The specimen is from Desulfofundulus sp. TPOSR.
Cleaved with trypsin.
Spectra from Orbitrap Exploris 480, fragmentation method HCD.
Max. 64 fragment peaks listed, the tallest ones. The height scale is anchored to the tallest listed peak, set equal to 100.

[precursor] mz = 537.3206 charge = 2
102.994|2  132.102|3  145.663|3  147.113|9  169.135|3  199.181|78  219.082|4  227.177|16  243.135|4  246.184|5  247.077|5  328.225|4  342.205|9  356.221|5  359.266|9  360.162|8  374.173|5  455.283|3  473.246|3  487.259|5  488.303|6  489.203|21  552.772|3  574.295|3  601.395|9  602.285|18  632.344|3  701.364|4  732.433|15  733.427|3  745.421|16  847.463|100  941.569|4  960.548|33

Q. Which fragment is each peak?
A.
y1 +K: 147.113
y2 +V: 246.184
y3 +L: 359.266
y5 +LE: 601.395
y6 +M: 732.433
y7 +D: 847.463
y8 +L: 960.548
b2 +LL: 227.177
b3 +D: 342.205
b4 +M: 473.246
a2: 199.181
internal-DM-CO: 219.082
internal-LE: 243.135
internal-DM: 247.077
internal-LEL: 356.221
internal-LDM: 360.162
internal-MLE: 374.173
internal-MLEL: 487.259
internal-DMLE: 489.203

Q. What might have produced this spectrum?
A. LLDMLELVK
Certainty: very strong, 99%

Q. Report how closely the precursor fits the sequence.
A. Calculation gives m/z 537.3174, hence an error of +6.0 ppm.

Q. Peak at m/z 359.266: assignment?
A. The ion at m/z 359.266 is y3, corresponding to the last 3 residues (LVK), charge 1+.

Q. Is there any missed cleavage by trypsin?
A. Zero.

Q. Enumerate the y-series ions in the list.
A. y1, y2, y3, y5, y6, y7 and y8.